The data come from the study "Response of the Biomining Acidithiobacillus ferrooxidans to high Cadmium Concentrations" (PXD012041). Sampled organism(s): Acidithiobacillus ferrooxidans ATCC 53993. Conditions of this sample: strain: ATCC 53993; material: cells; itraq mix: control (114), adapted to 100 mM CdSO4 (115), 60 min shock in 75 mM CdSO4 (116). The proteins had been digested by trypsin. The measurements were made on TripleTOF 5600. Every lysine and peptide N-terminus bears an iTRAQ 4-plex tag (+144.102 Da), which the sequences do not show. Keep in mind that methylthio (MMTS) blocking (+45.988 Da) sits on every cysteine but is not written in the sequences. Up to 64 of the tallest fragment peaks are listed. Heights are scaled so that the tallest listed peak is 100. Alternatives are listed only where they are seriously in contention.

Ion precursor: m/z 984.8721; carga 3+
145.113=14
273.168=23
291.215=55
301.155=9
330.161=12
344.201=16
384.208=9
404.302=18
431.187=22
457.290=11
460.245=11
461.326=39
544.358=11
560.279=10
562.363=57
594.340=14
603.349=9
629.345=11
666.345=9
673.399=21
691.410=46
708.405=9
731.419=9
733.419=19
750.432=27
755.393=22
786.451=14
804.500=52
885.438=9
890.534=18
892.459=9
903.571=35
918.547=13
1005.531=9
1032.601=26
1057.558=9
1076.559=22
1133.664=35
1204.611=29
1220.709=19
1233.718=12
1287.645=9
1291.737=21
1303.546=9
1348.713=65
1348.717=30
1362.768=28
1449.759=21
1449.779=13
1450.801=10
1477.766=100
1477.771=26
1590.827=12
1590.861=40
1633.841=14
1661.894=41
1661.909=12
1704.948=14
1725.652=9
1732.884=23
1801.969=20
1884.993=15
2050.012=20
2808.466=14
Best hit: QAIHRPAPAFDELAASTEVLETGIK [confident]
Formula: C126[13C]6H214N34[15N]2O40
Monoisotopic mass: 2951.5960 Da
Share of listed intensity explained: 61%
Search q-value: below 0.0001
Ions assigned: b1 273.168, y1 291.215, b2 344.201, y2 404.302, b3 457.290, y3 461.326, y4-H2O 544.358, y4 562.363, b4 594.340, b11-NH3++ 666.345, y5-H2O 673.399, y5 691.410, b5-NH3 733.419, y6 804.500, y7 903.571, b7 918.547, y8 1032.601, y9 1133.664, y10 1220.709, b10 1233.718, y11 1291.737, b11 1348.717, y12 1362.768, a12 1449.779, b12 1477.766, b13 1590.861, b14 1661.894, b16-H2O 1801.969, b18 2050.012